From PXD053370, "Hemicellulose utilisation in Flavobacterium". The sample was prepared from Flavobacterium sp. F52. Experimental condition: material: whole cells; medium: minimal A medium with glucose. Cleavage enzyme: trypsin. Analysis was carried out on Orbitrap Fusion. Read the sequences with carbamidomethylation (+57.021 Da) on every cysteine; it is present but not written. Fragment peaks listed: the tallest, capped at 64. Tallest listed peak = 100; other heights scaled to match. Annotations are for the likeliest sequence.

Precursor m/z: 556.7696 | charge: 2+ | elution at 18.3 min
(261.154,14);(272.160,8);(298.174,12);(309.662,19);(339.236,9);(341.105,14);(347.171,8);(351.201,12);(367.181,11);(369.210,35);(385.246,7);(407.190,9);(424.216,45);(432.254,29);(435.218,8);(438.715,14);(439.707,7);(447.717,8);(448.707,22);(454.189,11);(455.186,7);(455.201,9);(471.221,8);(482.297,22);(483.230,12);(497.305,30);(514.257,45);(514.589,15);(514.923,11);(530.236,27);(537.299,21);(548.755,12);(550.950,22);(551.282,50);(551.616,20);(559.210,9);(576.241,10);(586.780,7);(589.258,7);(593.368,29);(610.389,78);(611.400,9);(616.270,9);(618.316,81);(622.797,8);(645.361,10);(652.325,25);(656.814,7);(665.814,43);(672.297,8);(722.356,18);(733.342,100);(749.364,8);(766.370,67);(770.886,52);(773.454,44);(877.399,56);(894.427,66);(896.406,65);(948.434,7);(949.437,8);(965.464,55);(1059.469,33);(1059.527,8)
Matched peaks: 261.154 y(2) | 424.216 y(3) | 537.299 y(4) | 652.325 y(5) | 766.370 y(6) | 894.427 y(7) | 447.717 y(7)²⁺ | 965.464 y(8) | 347.171 b(3) | 576.241 b(5) | 407.190 y(3)-NH3 | 877.399 y(7)-NH3 | 438.715 y(7)-H2O²⁺ | 559.210 b(5)-NH3 | 672.297 b(6)-NH3 | 471.221 internal-QNDL
Possible peptides: {"FAQNDLYNK": "99%"}
PTMs: none
Elemental formula: C50H73N13O16
Calculated mass: 1111.5298 Da
Backbone bonds with an ion: 7 of 8
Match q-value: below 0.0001
Neutral mass: 1111.525 Da
Order not shown by the fragments: N8-K9
Probably mixed in: KPISAIYYDGEKER/3 at m/z 556.96, with 339.236 b(3) | 432.254 y(3) | 497.305 b(5) | 610.389 b(6) | 618.316 y(5) | 733.342 y(6) | 773.454 b(7) | 896.406 y(7) | 1059.469 y(8)